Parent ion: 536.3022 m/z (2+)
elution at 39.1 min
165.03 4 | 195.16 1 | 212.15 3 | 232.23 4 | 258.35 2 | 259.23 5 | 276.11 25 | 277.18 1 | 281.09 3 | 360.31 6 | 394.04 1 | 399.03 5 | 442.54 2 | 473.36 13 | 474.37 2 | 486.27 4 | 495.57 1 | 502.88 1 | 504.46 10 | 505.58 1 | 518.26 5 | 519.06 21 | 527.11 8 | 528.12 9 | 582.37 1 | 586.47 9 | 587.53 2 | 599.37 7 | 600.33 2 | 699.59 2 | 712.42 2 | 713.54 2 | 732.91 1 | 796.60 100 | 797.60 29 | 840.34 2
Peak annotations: 232.23 y2, 259.23 b2-NH3, 276.11 b2, 360.31 y3, 399.03 y7++, 473.36 y4, 474.37 y4 M+1, 486.27 b4, 528.12 prec-NH3++, 582.37 b5-NH3, 586.47 y5, 587.53 y5 M+1, 599.37 b5, 600.33 b5 M+1, 712.42 b6, 796.60 y7, 797.60 y7 M+1
Putative IDs:
* M(ox)QPIILQGR, firm
Mass error: -0.7 ppm
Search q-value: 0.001
Observed mass: 1070.590 Da
Residues the ladder does not order: M1-Q2, P3-I4, G8-R9

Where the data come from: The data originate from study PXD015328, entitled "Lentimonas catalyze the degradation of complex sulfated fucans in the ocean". The study examines how the marine verrucomicrobium Lentimonas sp. CC4 degrades complex sulfated fucans from brown algae using a large plasmid carrying many glycoside hydrolases and sulfatases. Proteomes were compared across cultures grown in minimal medium on different carbon sources (iota-carrageenan, galactose, fucose, and sulfated fucans from two algae), in triplicate. Cells harvested mid-exponential, washed, sonicated for soluble proteins; 15 µg separated by SDS-PAGE, lanes cut into ten slices, trypsin in-gel digestion; nanoACQUITY UPLC C18 reversed-phase coupled to LTQ-Orbitrap MS/MS. Digestion of the proteins employed trypsin. Mass spectrometer LTQ Orbitrap, fragmentation CID. The fragment scans are low resolution (about ±0.5 m/z).